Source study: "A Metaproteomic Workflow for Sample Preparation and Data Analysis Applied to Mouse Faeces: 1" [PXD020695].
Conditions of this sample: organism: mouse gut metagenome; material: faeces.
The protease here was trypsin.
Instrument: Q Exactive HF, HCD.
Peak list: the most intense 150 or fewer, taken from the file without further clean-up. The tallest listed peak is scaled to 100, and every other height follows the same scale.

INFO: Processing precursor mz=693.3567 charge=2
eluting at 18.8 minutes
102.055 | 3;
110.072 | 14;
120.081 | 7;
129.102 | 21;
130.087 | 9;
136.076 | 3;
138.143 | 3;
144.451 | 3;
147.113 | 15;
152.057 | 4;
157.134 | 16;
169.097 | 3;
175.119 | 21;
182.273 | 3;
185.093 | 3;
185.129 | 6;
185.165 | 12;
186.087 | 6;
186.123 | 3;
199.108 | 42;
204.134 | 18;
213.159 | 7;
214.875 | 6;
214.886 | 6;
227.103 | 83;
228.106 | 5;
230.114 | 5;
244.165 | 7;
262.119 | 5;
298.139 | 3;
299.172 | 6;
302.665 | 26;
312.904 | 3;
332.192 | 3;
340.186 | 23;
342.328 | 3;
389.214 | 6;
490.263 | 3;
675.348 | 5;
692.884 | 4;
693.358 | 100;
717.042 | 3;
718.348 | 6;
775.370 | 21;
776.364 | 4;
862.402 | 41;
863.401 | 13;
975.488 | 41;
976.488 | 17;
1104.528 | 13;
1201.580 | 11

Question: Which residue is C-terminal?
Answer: Lysine, symbol K.

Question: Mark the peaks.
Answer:
147.113,y1
204.134,y2
332.192,y4
389.214,y5
490.263,y6
718.348,y8
775.370,y9
862.402,y10
975.488,y11
1104.528,y12
1201.580,y13
185.129,b2
129.102,y1-H2O
130.087,y1-NH3
186.123,y2-H2O
157.134,a2
693.358,parent^2
186.087,GGA internal
298.139,APE internal
340.186,PEL internal
102.055,imm. E
863.401,y10 M+1
976.488,y11 M+1

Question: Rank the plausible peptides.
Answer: LAPELSGNNTGGAGK (confident)

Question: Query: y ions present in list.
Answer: y1, y2, y4, y5, y6, y8, y9, y10, y11, y12 and y13.

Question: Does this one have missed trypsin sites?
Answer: No, none.

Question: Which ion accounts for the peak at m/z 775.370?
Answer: The peak at m/z 775.370 is y9: the last 9 residues (GNNTGGAGK), charge 1+.

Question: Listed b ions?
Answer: b2.